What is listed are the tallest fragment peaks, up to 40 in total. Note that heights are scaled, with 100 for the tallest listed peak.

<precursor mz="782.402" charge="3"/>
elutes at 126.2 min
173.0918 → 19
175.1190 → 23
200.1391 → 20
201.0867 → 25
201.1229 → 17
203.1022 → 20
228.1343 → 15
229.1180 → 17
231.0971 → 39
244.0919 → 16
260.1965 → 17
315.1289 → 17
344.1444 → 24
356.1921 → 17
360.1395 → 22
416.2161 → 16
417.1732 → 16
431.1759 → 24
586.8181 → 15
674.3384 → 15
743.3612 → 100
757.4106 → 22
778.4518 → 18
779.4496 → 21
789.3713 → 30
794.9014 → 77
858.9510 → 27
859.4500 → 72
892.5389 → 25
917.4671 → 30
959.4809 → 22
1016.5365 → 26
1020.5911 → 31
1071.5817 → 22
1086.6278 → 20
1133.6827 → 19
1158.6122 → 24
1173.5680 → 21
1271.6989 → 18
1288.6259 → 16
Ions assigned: [(175.1190, "y1 +R"), (789.3713, "y7"), (917.4671, "y8 +K"), (1016.5365, "y9 +V"), (586.8181, "y11 2+ +GV"), (794.9014, "y15 2+"), (959.4809, "y18 2+ +N[Deamidated]TI"), (200.1391, "b2 +KA"), (757.4106, "b7"), (1173.5680, "b11"), (344.1444, "int(EVN[Deamidated])"), (417.1732, "int(PGFD)")]
Leading candidate: KAEVN[Deamidated]TIPGFDGVVKDAEEAVR - probable, 85%
Calculated mass: 2344.1911 Da; Explained intensity: 32%; Bond coverage: 8 of 21; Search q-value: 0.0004; Source protein: Propionyl-CoA carboxylase alpha chain, mitochondrial (PCCA, P05165); Residues whose order the peaks leave open: K1-A2, E3-V4, N5-I7, P8-D11, G12-V13, D16-V21

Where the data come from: Species in the dataset: Homo sapiens and Mus musculus. Protease for the digest: trypsin. MS/MS acquired on Q Exactive.